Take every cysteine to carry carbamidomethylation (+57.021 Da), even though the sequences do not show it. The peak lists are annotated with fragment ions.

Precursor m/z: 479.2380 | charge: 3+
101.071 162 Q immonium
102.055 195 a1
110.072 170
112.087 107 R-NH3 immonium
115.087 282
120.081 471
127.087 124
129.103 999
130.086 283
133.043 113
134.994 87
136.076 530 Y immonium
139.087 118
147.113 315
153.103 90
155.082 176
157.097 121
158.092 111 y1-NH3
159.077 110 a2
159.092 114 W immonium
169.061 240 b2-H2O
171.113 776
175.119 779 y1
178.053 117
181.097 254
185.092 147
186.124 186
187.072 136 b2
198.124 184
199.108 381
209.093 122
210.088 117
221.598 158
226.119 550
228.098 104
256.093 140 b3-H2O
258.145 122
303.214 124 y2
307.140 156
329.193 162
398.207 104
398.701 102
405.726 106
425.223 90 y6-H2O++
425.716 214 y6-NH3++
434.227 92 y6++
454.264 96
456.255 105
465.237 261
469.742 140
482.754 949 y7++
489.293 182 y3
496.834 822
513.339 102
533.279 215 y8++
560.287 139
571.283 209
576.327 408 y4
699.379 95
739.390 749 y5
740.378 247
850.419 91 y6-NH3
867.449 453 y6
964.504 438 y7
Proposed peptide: EGSPTPQYSWKR, confident
Modifications: none
Elemental formula: C64H94N18O20
Monoisotopic mass: 1434.6892 Da
Precursor error: +2.1 ppm
Matched intensity: 41%
Species: Homo sapiens
Measured neutral mass: 1434.692 Da

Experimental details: The specimen is from Homo sapiens. Recorded for this sample: material: colon tissue; method: LC-MS/MS, Q Exactive HF. Protein cleavage by trypsin. Peptides were fragmented with HCD.